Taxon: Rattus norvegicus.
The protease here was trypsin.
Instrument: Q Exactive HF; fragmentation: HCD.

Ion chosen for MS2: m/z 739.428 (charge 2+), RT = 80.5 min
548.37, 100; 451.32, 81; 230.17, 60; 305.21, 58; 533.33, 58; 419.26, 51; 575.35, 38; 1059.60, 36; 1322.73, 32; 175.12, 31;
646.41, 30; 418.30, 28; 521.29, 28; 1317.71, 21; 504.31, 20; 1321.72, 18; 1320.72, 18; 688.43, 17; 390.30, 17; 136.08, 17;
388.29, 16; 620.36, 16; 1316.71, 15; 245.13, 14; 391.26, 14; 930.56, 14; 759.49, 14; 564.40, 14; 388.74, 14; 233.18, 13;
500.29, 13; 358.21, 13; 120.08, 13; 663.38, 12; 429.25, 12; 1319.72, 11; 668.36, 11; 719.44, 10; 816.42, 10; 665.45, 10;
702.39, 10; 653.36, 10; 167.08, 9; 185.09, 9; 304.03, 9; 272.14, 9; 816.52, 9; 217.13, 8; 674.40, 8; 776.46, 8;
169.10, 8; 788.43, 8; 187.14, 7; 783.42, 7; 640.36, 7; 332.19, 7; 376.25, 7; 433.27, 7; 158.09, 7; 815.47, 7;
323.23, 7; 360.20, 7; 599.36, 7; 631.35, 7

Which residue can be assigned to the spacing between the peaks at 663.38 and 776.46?
The observed gap, 113.08, agrees with the residue mass of leucine or isoleucine (L/I), 113.08.

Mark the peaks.
immonium F 120.08 | y1-NH3 158.09 | y1 175.12 | y2-NH3 272.14 | intact tag 305.21 | y3 360.20 | a1 391.26 | b1 419.26 | y6 631.35 | b3 663.38 | y7 702.39 | b4 776.46 | y8 815.47 | y10 1059.60

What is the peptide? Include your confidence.
(tmtpro)-NPFLAAVTANR - very high, 99%
Probably mixed in: (tmtpro)-LDLLGNPK(tmtpro)/2 at m/z 739.47, with y1 451.32 | b2 533.33 | y2 548.37 | b3 646.41 | y4 719.44 | b4 759.49 | b5 816.52 | b6 930.56